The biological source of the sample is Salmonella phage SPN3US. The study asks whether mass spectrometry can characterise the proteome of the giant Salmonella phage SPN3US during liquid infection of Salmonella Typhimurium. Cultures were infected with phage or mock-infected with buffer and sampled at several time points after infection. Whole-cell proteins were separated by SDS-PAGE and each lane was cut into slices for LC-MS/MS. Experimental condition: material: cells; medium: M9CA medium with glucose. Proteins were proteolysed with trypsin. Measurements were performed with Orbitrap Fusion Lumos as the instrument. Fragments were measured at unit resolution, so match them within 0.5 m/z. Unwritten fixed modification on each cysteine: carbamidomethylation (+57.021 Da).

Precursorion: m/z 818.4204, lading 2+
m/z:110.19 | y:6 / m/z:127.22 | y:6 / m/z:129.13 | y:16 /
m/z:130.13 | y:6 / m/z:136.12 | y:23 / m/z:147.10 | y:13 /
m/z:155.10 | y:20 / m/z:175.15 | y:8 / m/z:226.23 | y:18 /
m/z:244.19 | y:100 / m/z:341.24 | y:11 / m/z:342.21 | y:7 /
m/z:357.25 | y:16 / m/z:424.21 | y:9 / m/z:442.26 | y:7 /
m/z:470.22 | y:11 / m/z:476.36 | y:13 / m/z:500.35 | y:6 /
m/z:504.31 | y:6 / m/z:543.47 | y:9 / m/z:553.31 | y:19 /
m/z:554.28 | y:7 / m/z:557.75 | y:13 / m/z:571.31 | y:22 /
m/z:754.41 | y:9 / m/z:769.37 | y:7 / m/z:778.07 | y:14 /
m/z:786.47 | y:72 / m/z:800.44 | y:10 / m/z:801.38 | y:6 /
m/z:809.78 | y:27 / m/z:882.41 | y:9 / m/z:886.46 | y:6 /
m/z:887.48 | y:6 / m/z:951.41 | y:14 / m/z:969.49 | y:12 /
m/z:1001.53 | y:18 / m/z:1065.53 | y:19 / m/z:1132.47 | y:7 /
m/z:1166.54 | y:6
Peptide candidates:
- (+26.02)-KGEETPTLSYM(+15.99)LPK, probability 85%
- other, probability 15%
PTMs: an acetaldehyde adduct on the N-terminus and oxidation on M11; Monoisotopic mass: 1634.8226 Da; Precursor error: +2.3 ppm; Intensity explained: 61%; Observed mass: 1634.826 Da; Residues the ladder does not order: G2-E3, P6-T7
Fragment annotation: a1 at 127.22 | y1-H2O at 129.13 | imm(Y) at 136.12 | y1 at 147.10 | b1 at 155.10 | y2-H2O at 226.23 | y2 at 244.19 | b3 at 341.24 | y3 at 357.25 | a4 at 442.26 | b4 at 470.22 | y4 at 504.31 | b5-H2O at 553.31 | b5 at 571.31 | y6 at 754.41 | b7 at 769.37 | b8 at 882.41 | b9-H2O or y8-NH3 at 951.41 | b9 at 969.49 | y9 at 1065.53 | b10 at 1132.47 | y10 at 1166.54